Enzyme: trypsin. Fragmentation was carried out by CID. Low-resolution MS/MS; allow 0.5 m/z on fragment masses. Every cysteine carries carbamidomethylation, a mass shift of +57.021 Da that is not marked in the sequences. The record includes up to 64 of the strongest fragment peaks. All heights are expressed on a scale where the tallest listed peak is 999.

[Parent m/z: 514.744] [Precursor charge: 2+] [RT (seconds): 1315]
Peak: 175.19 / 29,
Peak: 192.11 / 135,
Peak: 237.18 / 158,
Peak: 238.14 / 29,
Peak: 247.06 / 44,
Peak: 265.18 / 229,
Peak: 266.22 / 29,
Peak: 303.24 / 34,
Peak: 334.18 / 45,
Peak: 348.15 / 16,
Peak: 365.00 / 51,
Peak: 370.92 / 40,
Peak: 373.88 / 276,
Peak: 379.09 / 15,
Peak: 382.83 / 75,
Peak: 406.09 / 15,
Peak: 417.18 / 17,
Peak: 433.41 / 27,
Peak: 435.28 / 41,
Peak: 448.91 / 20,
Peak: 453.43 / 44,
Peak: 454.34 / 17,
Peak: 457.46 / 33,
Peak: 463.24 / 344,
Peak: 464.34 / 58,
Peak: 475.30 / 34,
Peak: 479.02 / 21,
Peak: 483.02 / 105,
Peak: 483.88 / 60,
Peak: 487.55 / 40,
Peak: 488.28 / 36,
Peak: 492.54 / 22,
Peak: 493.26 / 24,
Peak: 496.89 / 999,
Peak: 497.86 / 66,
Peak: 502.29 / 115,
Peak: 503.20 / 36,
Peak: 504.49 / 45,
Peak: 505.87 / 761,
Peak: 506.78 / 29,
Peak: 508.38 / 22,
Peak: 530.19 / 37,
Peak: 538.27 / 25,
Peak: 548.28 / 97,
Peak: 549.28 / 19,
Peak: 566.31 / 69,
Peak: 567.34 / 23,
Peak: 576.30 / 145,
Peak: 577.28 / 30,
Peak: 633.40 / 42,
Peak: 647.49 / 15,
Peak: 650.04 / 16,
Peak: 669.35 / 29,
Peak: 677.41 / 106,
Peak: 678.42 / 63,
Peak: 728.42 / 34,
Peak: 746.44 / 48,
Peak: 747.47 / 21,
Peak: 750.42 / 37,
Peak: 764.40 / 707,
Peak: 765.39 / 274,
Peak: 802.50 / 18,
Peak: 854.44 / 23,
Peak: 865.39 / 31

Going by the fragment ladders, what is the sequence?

The precursor appears at m/z 514.744 with charge 2+; its neutral mass is 1027.473 Da.

With water plus a proton (19.018) as the starting point, the y ladder from the C-terminus reads:
y1 175.19: +156.17 = R
y2 303.24: +128.05 = K/Q
y3 463.24: +160.00 = C(+57.02)
y4 576.30: +113.06 = L/I
y5 677.41: +101.11 = T
y6 764.40: +86.99 = S
y7 865.39: +100.99 = T
The gap from the last y ion to the whole peptide (MH+) is 163.09, which corresponds to Y

b-ion series, N-terminus onward, starting at 1.007 (a proton):
b2 265.18: +264.17 = possibly T + Y (order not shown)
b ion 566.31: +301.13 = possibly D + W (order not shown)
b ion 854.44: +288.13 = possibly C(+57.02) + K/Q (order not shown)
Beyond the last b ion, up to the whole peptide (MH+, less water): 156.03 = R

The peptide in the match is YTSTICQR, at 1027.476 Da by calculation. The ladders do not distinguish L from I or K from Q.

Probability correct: 0.99
Ions assigned: 505.87 -> parent-H2O++ | 764.40 -> y6 | 463.24 -> y3 | 373.88 -> y6-H2O++ | 765.39 -> y6 13C | 265.18 -> b2 | 237.18 -> a2 | 576.30 -> y4 | 677.41 -> y5 | 548.28 -> b5-H2O | 566.31 -> b5 | 464.34 -> y3 13C | 746.44 -> y6-H2O | 334.18 -> b3-H2O | 247.06 -> b2-H2O | 435.28 -> b4-H2O | 303.24 -> y2 | 865.39 -> y7 | 577.28 -> y4 13C | 175.19 -> y1 | 538.27 -> a5 | 854.44 -> b7 | 567.34 -> b5 13C